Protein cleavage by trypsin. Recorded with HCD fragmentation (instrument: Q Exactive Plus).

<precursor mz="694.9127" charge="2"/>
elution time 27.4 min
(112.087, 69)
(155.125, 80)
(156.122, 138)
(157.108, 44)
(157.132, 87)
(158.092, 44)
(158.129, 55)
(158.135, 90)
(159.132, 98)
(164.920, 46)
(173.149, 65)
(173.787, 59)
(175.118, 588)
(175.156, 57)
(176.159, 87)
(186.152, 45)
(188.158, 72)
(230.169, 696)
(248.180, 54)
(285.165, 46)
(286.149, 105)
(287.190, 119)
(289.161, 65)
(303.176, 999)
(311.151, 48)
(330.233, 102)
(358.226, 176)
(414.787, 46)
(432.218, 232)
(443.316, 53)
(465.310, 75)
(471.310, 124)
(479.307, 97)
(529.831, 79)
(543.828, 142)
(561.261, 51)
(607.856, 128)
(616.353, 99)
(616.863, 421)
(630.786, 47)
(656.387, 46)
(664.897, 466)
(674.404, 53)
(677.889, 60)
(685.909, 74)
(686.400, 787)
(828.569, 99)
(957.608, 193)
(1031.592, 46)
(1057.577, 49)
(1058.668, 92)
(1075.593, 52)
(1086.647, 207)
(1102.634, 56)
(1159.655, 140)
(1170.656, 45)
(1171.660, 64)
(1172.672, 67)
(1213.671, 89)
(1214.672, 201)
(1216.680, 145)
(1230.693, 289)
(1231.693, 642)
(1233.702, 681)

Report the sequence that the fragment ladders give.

Precursor (2+) at m/z 694.9127: neutral mass 1387.811 Da.

Here is the y series, read from the C-terminus and starting from water plus a proton (19.018):
y1 175.118: +156.100 = R
y2 303.176: +128.058 = Q
y3 432.218: +129.042 = E
y4 561.261: +129.043 = E
y6 1031.592: +470.331 = possibly K(+229.16) + L/I
y7 1102.634: +71.042 = A
Step from the last y ion to MH+: 286.18 = G with the terminal +229.16

Stepping through the b ions from the N-terminus, beginning from a proton (1.007):
b1 287.190: +286.183 = G with the terminal +229.16
b2 358.226: +71.036 = A
b3 471.310: +113.084 = L/I
b4 828.569: +357.259 = K(+229.16)
b5 957.608: +129.039 = E
b6 1086.647: +129.039 = E
Going from the last b ion to the whole peptide (MH+ minus water): 284.16 = possibly Q + R

Peptide matched to the spectrum: (+229.16)-GALK(+229.16)EEQR, computed mass 1387.819 Da. Telling L from I takes more than these masses.

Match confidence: almost certain, 99%
Fragment ions:
175.118: y1
303.176: y2
432.218: y3
561.261: y4
1031.592: y6
1102.634: y7
287.190: b1
358.226: b2
471.310: b3
828.569: b4
414.787: b4^2
957.608: b5
479.307: b5^2
1086.647: b6
543.828: b6^2
607.856: b7^2
157.108: y1-H2O
158.092: y1-NH3
285.165: y2-H2O
286.149: y2-NH3
330.233: a2
443.316: a3
685.909: precursor-H2O^2
686.400: precursor-NH3^2
112.087: immonium R-NH3
230.169: tag ion